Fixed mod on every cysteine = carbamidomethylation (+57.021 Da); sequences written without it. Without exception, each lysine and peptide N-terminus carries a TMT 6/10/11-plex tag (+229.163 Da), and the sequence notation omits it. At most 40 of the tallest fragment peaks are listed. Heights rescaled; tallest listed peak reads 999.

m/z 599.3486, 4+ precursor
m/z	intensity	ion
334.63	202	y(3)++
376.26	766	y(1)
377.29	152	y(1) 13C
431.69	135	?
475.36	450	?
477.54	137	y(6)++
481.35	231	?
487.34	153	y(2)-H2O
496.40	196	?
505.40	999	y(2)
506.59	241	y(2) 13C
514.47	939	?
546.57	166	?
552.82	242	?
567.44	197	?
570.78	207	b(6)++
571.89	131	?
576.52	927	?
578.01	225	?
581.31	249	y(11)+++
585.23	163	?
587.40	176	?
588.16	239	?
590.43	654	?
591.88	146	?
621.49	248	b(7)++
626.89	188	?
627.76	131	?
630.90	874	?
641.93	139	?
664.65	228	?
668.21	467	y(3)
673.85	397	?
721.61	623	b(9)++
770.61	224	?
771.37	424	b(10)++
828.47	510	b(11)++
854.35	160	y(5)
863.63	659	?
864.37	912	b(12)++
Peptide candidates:
1) VLPDKETSLVDAYEK, 0.99
Modifications: only the fixed ones
Formula: C100[13C]12H183N20[15N]3O33
Precursor error: -0.4 ppm
Explained intensity: 44%
Protein: Dihydropyrimidinase-related protein 5 (DPYSL5, Q9BPU6)
Location: 101-115
Order not fixed by the main ion series: V1-D4, K5-E6, S8-L9

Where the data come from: Taxonomy: Homo sapiens. Sample details: run type: fraction series; material: hiPSC-derived pancreatic endocrine cells and adult pancreatic islets (mixed in TMT pool); extract: basic pH reversed-phase peptide fraction. Protease used: trypsin. Fragment spectra were generated by CID and measured on Orbitrap Fusion. MS2 resolution: low (0.5 m/z tolerance).